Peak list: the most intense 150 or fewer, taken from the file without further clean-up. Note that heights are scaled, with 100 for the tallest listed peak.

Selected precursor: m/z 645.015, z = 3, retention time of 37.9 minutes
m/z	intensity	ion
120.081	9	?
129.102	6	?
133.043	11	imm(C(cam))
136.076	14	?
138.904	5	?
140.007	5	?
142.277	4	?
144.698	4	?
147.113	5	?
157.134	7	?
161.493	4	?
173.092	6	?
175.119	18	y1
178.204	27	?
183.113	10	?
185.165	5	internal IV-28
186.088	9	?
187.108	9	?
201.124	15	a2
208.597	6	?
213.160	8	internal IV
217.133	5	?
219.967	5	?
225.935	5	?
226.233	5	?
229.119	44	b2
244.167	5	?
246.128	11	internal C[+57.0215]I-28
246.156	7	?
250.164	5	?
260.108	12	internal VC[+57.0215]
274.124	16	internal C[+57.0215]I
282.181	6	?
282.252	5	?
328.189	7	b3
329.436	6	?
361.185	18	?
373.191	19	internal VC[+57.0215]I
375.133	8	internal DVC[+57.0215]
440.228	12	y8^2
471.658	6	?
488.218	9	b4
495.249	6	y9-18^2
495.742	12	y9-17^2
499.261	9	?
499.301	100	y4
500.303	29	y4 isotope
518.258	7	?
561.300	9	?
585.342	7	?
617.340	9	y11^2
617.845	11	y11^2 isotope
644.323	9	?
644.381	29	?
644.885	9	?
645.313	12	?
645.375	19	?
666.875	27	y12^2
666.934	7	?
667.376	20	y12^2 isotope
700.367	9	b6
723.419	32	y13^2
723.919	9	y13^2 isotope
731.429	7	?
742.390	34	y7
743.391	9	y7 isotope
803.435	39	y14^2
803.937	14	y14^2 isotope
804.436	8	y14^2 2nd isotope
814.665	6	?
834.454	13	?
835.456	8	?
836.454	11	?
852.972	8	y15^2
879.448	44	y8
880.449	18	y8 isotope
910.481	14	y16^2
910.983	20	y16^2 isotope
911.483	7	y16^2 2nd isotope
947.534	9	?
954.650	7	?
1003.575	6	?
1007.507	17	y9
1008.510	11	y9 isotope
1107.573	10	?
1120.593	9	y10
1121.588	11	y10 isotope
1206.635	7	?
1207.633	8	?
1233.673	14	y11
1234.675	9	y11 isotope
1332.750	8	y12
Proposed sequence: IDVC[+57.0215]IVLLQHGADPNIR (prob. 0.99)
PTMs: carbamidomethylation on C4
Molecular formula: C84H141N25O25S
Monoisotopic mass: 1932.0251 Da
Matched intensity: 64%
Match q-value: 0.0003
From protein: Poly [ADP-ribose] polymerase tankyrase-1 (TNKS, O95271)
Protein positions: 295-311
Order not fixed by the main ion series: G11-D13, P14-I16

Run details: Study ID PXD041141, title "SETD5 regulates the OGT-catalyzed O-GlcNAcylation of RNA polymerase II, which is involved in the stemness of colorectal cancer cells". The origin of the sample is Homo sapiens. Recorded for this sample: material: cells; genotype: overexpression of Flag-tagged SETD5 and OGT; treatment: Thiamet-G (OGA inhibitor); extract: anti-FLAG immunoprecipitation, SETD5 gel band in-gel tryptic digest. Peptides were produced with trypsin as the protease. Fragment spectra were generated by HCD and measured on Orbitrap Fusion Lumos.